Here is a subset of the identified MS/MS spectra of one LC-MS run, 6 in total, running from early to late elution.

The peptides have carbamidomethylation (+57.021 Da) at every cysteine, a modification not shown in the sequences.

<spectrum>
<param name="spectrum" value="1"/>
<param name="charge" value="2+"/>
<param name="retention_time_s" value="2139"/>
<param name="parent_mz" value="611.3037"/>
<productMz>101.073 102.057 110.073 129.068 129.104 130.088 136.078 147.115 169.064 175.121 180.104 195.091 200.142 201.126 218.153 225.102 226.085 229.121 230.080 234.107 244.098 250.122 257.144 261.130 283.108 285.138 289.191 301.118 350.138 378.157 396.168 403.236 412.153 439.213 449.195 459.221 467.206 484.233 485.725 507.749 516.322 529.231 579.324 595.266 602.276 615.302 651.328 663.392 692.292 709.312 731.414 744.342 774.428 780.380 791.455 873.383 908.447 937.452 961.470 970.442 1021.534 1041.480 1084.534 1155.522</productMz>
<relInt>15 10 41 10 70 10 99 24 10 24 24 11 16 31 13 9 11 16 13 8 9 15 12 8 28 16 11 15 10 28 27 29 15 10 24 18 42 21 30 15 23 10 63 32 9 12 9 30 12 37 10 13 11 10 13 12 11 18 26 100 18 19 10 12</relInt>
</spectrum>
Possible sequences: {"IM(ox)DDSGVEIAR": "probable"}
Modifications: oxidation on M2 | Taxon: Carnobacterium maltaromaticum | Stretches of unproven order: I1-M2, S5-A10
Annotation: 175.12 = y1, 261.13 = b2, 602.28 = precursor-H2O++, 731.41 = y7, 961.47 = y9

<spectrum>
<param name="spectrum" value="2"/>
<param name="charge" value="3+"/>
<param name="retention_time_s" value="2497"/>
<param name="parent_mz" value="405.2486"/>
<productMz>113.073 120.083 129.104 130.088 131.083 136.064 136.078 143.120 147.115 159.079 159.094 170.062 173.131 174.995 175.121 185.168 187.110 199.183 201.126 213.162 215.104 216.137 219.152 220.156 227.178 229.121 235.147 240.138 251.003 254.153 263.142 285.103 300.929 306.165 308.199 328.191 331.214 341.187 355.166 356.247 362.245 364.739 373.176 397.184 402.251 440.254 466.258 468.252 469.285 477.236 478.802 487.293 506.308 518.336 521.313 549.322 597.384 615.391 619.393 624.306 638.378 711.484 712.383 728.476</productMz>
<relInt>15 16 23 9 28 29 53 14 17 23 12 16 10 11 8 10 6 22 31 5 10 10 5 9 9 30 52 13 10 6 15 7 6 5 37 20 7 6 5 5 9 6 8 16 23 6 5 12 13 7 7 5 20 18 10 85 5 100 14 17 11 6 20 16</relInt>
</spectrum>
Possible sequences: {"GTVDILPGVSKK": "confident"}
Modifications: none | Taxon: Carnobacterium maltaromaticum | Stretches of unproven order: G1-T2, G8-V9, S10-K11
Annotation: 129.10 = y1-H2O, 130.09 = y1-NH3, 131.08 = a2, 147.12 = y1, 159.08 = b2, 240.14 = b3-H2O, 254.15 = internal PGV, 308.20 = y6++, 328.19 = internal VDI, 341.19 = internal PGVS, 355.17 = b4-H2O, 362.25 = y3, 364.74 = y7++, 373.18 = b4, 468.25 = b5-H2O, 469.29 = internal PGVSK, 478.80 = y9++, 518.34 = y5, 597.38 = y6-H2O, 615.39 = y6, 728.48 = y7
Apparently also in the isolation window: VYFAVGR/2 at m/z 406.23, with 175.12 = y1, 263.14 = b2, 331.21 = y3, 402.25 = y4, 549.32 = y5, 712.38 = y6

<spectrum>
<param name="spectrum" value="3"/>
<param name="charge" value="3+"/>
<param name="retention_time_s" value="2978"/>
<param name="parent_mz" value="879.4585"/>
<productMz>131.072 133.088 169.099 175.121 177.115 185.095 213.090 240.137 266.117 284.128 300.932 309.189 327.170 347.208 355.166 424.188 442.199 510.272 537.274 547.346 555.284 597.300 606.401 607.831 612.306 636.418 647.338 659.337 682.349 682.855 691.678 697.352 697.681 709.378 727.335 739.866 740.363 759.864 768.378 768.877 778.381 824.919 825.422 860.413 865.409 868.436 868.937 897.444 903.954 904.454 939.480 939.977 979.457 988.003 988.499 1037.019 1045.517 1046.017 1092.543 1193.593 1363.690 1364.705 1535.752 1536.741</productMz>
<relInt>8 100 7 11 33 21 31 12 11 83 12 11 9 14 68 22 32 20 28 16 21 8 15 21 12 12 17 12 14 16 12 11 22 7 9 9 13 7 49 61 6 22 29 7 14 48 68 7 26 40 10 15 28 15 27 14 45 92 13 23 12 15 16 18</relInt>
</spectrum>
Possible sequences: {"(pyro)-QTLIMPFQVHNGDAISGAVQSVNAR": "probable"}
Modifications: cyclisation to pyroglutamate on the N-terminus | Taxon: Leuconostoc gasicomitatum | Stretches of unproven order: Q1-T2, L3-A14, G17-Q20, S21-A24
Annotation: 175.12 = y1, 185.10 = a2, 213.09 = b2, 759.86 = b14-NH3++, 768.38 = b14++, 768.88 = b14++ M+1, 824.92 = b15++, 825.42 = b15++ M+1, 868.44 = b16++, 868.94 = b16++ M+1, 1037.02 = b20-H2O++, 1046.02 = b20++, 1535.75 = b14

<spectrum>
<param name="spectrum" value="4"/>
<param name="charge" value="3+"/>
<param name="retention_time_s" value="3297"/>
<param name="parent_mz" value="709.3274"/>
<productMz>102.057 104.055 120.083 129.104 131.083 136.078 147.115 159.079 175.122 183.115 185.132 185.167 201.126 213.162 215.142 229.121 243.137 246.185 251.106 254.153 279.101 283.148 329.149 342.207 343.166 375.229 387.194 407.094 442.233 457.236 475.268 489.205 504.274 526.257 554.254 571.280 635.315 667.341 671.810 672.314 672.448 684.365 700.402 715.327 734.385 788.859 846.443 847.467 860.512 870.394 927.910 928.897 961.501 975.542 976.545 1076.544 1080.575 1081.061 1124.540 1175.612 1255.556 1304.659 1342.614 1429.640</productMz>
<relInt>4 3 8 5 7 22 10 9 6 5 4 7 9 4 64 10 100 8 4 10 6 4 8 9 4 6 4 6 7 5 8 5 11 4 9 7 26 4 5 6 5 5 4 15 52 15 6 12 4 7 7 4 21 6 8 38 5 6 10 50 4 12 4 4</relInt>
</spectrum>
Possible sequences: {"GTLDYFSSMYDEEIGKDR": "confident"}
Modifications: none | Taxon: Carnobacterium maltaromaticum | Stretches of unproven order: G1-T2, S8-M9, Y10-D11, E12-I14, G15-D17
Annotation: 102.06 = imm E, 104.06 = imm M, 120.08 = imm F, 131.08 = a2, 136.08 = imm Y, 159.08 = b2, 175.12 = y1, 254.15 = b3-H2O, 387.19 = b4, 475.27 = y4, 554.25 = y9-NH3++, 671.81 = y11++, 672.31 = y11++ M+1, 715.33 = y12++, 788.86 = y13++, 846.44 = y7, 870.39 = y14++, 927.91 = y15++, 1124.54 = y9, 1342.61 = y11, 1429.64 = y12
Apparently also in the isolation window: IEVDNIVMEEVK/2 at m/z 709.37, with 147.12 = y1, 243.14 = b2, 246.19 = y2, 342.21 = b3, 375.23 = y3, 457.24 = b4, 504.27 = y4, 571.28 = b5, 635.32 = y5, 684.37 = b6, 734.39 = y6, 847.47 = y7, 1076.54 = y9, 1175.61 = y10, 1304.66 = y11

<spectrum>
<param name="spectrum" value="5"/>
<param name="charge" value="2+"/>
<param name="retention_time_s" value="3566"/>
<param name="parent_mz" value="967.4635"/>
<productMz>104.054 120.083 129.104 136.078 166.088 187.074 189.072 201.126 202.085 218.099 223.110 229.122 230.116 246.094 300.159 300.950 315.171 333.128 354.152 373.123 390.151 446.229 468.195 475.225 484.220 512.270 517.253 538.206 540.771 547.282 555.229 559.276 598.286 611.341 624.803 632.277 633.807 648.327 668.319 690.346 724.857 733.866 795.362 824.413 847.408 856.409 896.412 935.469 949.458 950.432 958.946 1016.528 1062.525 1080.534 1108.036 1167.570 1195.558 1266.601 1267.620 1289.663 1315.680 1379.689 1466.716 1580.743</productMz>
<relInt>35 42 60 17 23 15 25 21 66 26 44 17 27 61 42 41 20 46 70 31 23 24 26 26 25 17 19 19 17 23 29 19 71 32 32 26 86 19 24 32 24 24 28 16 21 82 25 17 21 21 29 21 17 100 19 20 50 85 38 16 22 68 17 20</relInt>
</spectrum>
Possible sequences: {"KTSETTM(ox)TAIDALSNMGF": "confident"}
Modifications: oxidation on M7 | Taxon: Carnobacterium maltaromaticum | Stretches of unproven order: K1-E4, A9-I10
Annotation: 104.05 = imm M, 120.08 = imm F, 166.09 = y1, 187.07 = internal DA, 189.07 = internal MG, 201.13 = internal LS, 202.09 = internal SN, 218.10 = internal NM-CO, 223.11 = y2, 229.12 = internal ID, 246.09 = internal NM, 300.16 = b3-NH3, 315.17 = internal LSN, 333.13 = internal SNM, 354.15 = y3, 390.15 = internal SNMG, 446.23 = b4, 468.20 = y4, 475.23 = b9-H2O++, 538.21 = y5-NH3, 540.77 = b10++, 547.28 = b5, 555.23 = y5, 598.29 = b11++, 624.80 = b12-H2O++, 633.81 = b12++, 648.33 = b6, 668.32 = y6, 690.35 = b13++, 724.86 = b14-H2O++, 733.87 = b14++, 795.36 = b7, 847.41 = b16-H2O++, 856.41 = b16++, 896.41 = b8, 949.46 = y9-H2O, 950.43 = b9-NH3, 958.95 = precursor-NH3++, 1062.53 = b10-H2O, 1080.53 = b10, 1167.57 = a11, 1195.56 = b11, 1266.60 = b12, 1315.68 = b13-CH4SO, 1379.69 = b13, 1466.72 = b14

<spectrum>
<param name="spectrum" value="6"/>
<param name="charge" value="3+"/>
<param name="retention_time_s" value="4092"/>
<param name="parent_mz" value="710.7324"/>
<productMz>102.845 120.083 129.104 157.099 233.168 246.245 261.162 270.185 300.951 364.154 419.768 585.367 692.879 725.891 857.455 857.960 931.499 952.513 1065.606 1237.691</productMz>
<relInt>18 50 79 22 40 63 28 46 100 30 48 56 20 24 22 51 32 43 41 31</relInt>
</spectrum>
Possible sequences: {"GVIFTDIFTALTEHPELVK": "probable"}
Modifications: none | Taxon: Carnobacterium maltaromaticum | Stretches of unproven order: G1-V2, T5-I7, T9-A10, T12-H14, P15-K19
Annotation: 120.08 = imm F, 129.10 = a2, 157.10 = b2, 233.17 = internal IF-CO, 261.16 = internal IF, 270.19 = b3, 364.15 = internal FTD, 585.37 = y5, 692.88 = y12++, 857.46 = y15++, 952.51 = y8, 1065.61 = y9, 1237.69 = y11

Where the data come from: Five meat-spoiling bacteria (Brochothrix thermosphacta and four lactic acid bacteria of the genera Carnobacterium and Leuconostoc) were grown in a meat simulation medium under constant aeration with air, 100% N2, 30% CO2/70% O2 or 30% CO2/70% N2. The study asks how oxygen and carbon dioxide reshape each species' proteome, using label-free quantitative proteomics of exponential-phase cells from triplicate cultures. The sample: material: bacterial cells; medium: meat simulation medium; time: exponential growth phase. Enzyme used for proteolysis: trypsin. The instrument in this experiment was Q Exactive HF-X; ions were fragmented by HCD.